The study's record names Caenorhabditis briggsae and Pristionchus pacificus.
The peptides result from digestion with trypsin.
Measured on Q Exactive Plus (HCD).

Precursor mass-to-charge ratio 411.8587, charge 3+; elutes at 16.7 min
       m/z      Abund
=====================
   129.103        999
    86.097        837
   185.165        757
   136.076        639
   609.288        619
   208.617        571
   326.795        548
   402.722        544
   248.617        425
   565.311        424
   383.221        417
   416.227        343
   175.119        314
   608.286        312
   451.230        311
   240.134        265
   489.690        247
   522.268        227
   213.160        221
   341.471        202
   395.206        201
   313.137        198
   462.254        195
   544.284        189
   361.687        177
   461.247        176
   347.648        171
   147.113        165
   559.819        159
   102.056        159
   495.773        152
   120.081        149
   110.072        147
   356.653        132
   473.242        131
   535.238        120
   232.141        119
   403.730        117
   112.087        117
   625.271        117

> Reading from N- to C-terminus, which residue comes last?
Arginine, i.e. R.

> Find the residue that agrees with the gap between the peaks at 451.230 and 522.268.
Here the gap is 71.038, a match for alanine (A) with its residue mass of 71.037.

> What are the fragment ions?
248.617 b4^2+ | 175.119 y1 | 451.230 y3 | 522.268 y4 | 313.137 b5^2+ | 347.648 b6-18^2+ | 102.056 E immonium | 120.081 F immonium | 110.072 H immonium | 356.653 b6^2+ | 112.087 R-17 immonium | 625.271 b5

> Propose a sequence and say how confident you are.
RHSDESAFER
Posterior probability: 99%

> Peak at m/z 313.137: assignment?
m/z 313.137: b5^2+, the first 5 residues (RHSDE), charge 2+.

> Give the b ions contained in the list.
b4, b5 and b6.

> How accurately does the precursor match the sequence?
The m/z calculates to 411.8584, so the error is +0.7 ppm.